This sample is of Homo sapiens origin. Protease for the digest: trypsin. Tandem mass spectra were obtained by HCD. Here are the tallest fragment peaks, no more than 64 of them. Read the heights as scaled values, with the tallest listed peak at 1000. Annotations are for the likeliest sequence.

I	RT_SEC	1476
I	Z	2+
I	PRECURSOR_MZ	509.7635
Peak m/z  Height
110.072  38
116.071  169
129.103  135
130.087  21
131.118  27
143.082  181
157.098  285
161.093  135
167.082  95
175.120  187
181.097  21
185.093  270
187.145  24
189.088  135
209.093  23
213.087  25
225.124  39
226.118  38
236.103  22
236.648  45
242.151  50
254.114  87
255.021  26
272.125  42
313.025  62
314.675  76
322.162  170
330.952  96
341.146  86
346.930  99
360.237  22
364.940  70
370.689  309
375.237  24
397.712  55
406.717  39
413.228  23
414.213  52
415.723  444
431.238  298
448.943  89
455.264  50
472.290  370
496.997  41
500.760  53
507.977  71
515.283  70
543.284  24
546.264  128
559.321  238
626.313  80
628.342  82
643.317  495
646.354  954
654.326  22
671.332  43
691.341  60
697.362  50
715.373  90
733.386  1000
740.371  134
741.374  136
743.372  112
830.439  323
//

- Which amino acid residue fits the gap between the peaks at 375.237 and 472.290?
  The spacing comes out at 97.053. That corresponds to proline (P), residue mass 97.053.

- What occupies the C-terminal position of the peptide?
  R = arginine.

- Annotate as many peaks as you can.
  175.120 (y1) | 375.237 (y3) | 472.290 (y4) | 559.321 (y5) | 646.354 (y6) | 733.386 (y7) | 830.439 (y8) | 415.723 (y8(2+)) | 189.088 (b2) | 455.264 (y4-NH3) | 628.342 (y6-H2O) | 314.675 (y6-H2O(2+)) | 715.373 (y7-H2O) | 406.717 (y8-H2O(2+)) | 161.093 (a2) | 500.760 (precursor-H2O(2+)) | 157.098 (int. PS-CO) | 167.082 (int. PS-H2O) | 185.093 (int. PS) | 254.114 (int. PSS-H2O) | 272.125 (int. PSS)

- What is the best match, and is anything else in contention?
    STPSSSPSLR: secure, 99%

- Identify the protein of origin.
  Protein Aster-A (GRAMD1A, Q96CP6), residues 11 to 20.

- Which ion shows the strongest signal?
  The ion y7 gives the peak at m/z 733.386; it corresponds to the last 7 residues (SSSPSLR), charge 1+.